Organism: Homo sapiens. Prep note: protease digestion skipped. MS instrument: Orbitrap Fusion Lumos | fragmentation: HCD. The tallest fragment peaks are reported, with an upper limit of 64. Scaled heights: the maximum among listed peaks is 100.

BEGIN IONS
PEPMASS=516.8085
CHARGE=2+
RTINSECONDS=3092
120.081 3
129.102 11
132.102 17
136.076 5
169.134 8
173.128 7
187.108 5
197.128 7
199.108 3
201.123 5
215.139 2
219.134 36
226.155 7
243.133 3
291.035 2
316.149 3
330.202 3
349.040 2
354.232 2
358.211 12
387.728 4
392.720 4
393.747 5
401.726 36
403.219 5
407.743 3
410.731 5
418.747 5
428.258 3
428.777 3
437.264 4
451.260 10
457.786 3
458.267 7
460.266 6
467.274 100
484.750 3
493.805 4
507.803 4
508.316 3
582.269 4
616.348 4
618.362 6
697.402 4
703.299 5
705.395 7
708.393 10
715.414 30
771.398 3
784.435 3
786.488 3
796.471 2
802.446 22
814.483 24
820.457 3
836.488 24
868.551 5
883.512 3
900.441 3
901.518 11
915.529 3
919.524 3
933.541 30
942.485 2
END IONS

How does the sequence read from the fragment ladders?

The neutral mass of the precursor (m/z 516.8085, 2+) is 1031.602 Da.

y-ion series, C-terminus onward, starting at 19.018 (water plus a proton):
y1 132.102: +113.084 = L/I
y2 219.134: +87.032 = S
y 708.393: +489.259 = residues left unassigned
y 836.488: +128.095 = K
y 933.541: +97.053 = P
Remainder from the last y ion to MH+: 99.07 = V

From a start of one proton (1.007), the b ions read from the N-terminal end:
b2 197.128: +196.121 = a mass that would fit P + V
b 715.414: +518.286 = residues left unassigned
b 814.483: +99.069 = V
b 901.518: +87.035 = S
(MH+ - H2O) less the final b ion: 113.08 = L/I

Between the cleavages of b 715.414 and y 708.393, by the precursor mass: 390.19 = residues left unassigned

What the steps support is VPK{390.19}VSL; they leave the rest open. I and L are not distinguished.

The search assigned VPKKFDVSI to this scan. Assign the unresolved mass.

390.19 = KFD (calculated 390.190)
Its calculated mass is 1031.602 Da, and the precursor gives 1031.602.

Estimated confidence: 0.99
Matched peaks:
m/z 120.081: imm F
m/z 132.102: y1
m/z 169.134: a2
m/z 187.108: int. VS
m/z 197.128: b2
m/z 201.123: y2-H2O
m/z 219.134: y2
m/z 226.155: int. PK
m/z 358.211: b6²⁺
m/z 407.743: b7²⁺
m/z 418.747: y7²⁺
m/z 451.260: b8²⁺
m/z 458.267: y8-H2O²⁺
m/z 467.274: y8²⁺
m/z 507.803: parent-H2O²⁺
m/z 616.348: int. PKKFD
m/z 697.402: b6-H2O
m/z 708.393: y6
m/z 715.414: b6
m/z 786.488: a7
m/z 796.471: b7-H2O
m/z 814.483: b7
m/z 836.488: y7
m/z 883.512: b8-H2O
m/z 901.518: b8
m/z 915.529: y8-H2O
m/z 933.541: y8